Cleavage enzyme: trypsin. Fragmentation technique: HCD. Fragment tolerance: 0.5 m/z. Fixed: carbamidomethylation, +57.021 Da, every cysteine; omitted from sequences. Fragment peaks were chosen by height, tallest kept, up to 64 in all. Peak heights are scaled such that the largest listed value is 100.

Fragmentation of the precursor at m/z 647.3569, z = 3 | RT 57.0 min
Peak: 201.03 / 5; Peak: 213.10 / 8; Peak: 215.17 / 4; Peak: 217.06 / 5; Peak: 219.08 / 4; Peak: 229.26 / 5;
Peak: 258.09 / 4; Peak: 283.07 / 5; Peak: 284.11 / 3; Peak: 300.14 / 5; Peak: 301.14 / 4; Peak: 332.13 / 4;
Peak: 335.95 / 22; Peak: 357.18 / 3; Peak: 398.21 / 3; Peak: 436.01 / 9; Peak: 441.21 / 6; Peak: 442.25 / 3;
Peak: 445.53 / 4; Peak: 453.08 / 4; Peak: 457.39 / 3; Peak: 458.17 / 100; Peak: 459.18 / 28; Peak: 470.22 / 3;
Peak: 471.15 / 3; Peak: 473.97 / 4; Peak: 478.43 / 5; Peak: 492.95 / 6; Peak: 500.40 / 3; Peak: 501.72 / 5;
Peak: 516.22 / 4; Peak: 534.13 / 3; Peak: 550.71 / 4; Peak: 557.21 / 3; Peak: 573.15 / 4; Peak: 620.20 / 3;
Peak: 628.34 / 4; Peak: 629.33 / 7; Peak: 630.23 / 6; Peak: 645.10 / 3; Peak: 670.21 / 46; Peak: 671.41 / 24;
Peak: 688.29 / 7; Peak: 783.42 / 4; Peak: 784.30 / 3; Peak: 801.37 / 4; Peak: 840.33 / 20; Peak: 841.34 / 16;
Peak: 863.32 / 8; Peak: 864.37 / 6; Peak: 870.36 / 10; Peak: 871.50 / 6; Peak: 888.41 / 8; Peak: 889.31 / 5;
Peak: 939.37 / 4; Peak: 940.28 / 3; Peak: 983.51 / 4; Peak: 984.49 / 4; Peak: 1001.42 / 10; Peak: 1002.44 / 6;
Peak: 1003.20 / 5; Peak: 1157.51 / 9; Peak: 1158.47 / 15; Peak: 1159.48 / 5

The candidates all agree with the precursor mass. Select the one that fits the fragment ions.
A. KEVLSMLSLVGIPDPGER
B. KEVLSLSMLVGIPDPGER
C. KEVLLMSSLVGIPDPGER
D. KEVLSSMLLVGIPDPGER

Candidate A: KEVLSMLSLVGIPDPGER. Matches among the b and y ions: 19 for A, 17 for B, 17 for C and 17 for D.

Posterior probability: 99%
Ion assignments:
y4 458.17
y6 670.21
y4 13C 459.18
y6 13C 671.41
y6^2+ or b6-H2O^2+ 335.95
y8 840.33
b8-H2O 870.36
b9 1001.42
b11 1157.51
b8 888.41
b6 688.29
b9 13C 1002.44
b8-H2O 13C 871.50
b8 13C 889.31
y9 939.37
b9-H2O 983.51
b7 801.37
y5 573.15
b2 258.09
b10^2+ 550.71
b5 557.21
b3 357.18